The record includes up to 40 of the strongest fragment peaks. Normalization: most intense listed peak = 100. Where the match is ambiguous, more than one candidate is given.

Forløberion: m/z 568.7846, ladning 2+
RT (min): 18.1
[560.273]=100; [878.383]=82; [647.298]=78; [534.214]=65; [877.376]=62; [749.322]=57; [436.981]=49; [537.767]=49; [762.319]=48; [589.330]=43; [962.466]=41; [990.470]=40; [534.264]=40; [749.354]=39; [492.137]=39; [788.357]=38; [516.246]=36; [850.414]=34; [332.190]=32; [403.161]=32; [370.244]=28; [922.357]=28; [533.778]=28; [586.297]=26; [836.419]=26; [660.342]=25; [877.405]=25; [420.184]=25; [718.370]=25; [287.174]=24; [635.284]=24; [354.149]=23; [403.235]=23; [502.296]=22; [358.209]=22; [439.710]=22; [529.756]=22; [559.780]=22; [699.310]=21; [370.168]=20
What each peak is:
ion	m/z
b5	749.322
b6 +Q	877.376
b7 +L	990.470
y3-H2O	370.244
a7	962.466
precursor-H2O(2+)	559.780
precursor-NH3(2+)	560.273
First choice: [+57.0215]-QRYEDQLK [doubtful]; else QRYED[+57.0215]QLK [doubtful]; else QRYE[+57.0215]DQLK [doubtful]
Same sequence; the site is what is uncertain.
Precursor neutral mass: 1135.555 Da

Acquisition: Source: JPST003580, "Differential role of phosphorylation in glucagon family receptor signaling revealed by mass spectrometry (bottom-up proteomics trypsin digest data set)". Organism of origin: Homo sapiens. Sample conditions: strain: FreeStyle 293-F; material: cells; treatment: biotinylated GCGR agonist; dose: 1 µM; time: 10 min. Cleaved with trypsin.